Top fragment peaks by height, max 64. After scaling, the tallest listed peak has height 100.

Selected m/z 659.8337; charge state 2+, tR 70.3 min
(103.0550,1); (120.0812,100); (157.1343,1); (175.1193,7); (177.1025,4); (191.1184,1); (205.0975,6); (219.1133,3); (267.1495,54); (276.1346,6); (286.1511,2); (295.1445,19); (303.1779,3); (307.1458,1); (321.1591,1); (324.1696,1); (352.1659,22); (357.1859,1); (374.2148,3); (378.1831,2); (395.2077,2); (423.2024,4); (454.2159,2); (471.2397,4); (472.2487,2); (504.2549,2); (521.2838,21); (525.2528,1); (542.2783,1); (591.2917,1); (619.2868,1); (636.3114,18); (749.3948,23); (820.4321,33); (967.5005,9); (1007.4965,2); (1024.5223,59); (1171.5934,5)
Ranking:
- FFGFALDFAQR (confidence 99%)
Chemical formula: C65H87N15O15
Monoisotopic mass: 1317.6506 Da
Precursor error: +1.7 ppm
Share of listed intensity explained: 95%
Cleavages seen: 10 of 10
Protein: Type II toxin-antitoxin system RelE/ParE family toxin (GPY51_24505, A0A6L9JUM5)
Location: 29-39
Species: Photorhabdus laumondii
Neutral mass: 1317.653 Da
Residues whose order the peaks leave open: none
Ions assigned: y1 at 175.1193, y2 at 303.1779, y3 at 374.2148, y4 at 521.2838, y5 at 636.3114, y6 at 749.3948, y7 at 820.4321, y8 at 967.5005, y9 at 1024.5223, y10 at 1171.5934, b2 at 295.1445, b3 at 352.1659, y2-NH3 at 286.1511, y3-NH3 at 357.1859, y4-NH3 at 504.2549, y5-NH3 at 619.2868, y9-NH3 at 1007.4965, a2 at 267.1495, a3 at 324.1696, internal FG-CO at 177.1025, internal FA-CO at 191.1184, internal FG at 205.0975, internal FA at 219.1133, internal GFA at 276.1346, internal FGFA at 423.2024, immonium F at 120.0812

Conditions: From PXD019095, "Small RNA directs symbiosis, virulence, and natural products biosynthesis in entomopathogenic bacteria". The sample was obtained from Photorhabdus laumondii. Enzyme used for proteolysis: trypsin. MS instrument: Q Exactive.